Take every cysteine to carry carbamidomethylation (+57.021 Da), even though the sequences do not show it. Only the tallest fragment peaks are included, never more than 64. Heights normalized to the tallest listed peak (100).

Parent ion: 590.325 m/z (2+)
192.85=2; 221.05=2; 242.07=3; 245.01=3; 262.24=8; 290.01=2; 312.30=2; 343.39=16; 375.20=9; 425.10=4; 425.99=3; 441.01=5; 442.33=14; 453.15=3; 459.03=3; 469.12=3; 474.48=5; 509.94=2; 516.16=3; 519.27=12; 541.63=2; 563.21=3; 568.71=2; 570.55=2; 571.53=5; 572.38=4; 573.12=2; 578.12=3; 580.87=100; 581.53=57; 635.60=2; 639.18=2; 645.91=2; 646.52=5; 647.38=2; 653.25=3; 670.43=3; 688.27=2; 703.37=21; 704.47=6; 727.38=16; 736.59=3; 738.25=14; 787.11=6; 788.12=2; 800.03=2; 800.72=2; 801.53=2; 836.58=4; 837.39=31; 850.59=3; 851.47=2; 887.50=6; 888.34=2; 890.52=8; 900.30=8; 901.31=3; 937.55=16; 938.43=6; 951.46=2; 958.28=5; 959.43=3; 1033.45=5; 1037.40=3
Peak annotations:
343.39 → y3
442.33 → y4
670.43 → y6
727.38 → y7
890.52 → y8
519.27 → y9^2+
453.15 → b4
639.18 → b6
738.25 → b7
837.39 → b8
1033.45 → b10
262.24 → a3
425.10 → a4
580.87 → prec-H2O^2+
Top hit: AAFYGEVVPVK (0.99)
Elemental formula: C57H86N12O15 | Matched intensity: 49% | Bonds covered: 8 of 10 | Protein: Bifunctional purine biosynthesis protein PurH (purH, A0A5D0WJE7) | Residues whose order the peaks leave open: P9-V10

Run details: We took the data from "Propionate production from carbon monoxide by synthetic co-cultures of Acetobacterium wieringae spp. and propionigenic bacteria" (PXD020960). The study's record names Acetobacterium wieringae and Anaerotignum neopropionicum DSM 3847. Recorded for this sample: strain: Acetobacterium wieringae strain JM + Anaerotignum neopropionicum DSM 3847; material: cell pellet; treatment: carbon monoxide with 20 mM acetate; medium: basal medium with 1 mM formate, 0.1 g/L yeast extract, 20 mM acetate, CO/N2/CO2 (50:30:20) headspace; time: day 4; extract: SDS lysate, in-gel trypsin digest; fraction: gel slice 1. Digested with trypsin. MS2 spectra: CID, acquired on LTQ Orbitrap. MS2 resolution: low (0.5 m/z tolerance).